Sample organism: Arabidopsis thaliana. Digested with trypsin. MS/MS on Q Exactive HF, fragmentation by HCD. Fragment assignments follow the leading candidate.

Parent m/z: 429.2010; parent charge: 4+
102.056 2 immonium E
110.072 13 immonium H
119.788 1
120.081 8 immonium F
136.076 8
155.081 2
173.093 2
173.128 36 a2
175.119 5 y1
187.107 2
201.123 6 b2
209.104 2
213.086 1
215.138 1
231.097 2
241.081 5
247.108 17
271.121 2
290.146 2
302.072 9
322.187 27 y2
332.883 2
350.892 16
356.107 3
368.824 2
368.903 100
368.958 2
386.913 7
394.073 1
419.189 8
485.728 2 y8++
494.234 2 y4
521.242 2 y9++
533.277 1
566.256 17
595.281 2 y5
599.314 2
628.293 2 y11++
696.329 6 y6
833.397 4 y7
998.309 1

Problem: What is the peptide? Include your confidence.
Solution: {"SLEEDVAHHTTGDFR": "99%"}

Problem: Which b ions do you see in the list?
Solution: b2.

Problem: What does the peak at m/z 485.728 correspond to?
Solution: m/z 485.728 is labelled y8++, which refers to the last 8 residues (HHTTGDFR), charge 2+.

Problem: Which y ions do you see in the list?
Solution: y1, y2, y4, y5, y6, y7, y8, y9 and y11.

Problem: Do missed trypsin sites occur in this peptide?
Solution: No site was missed.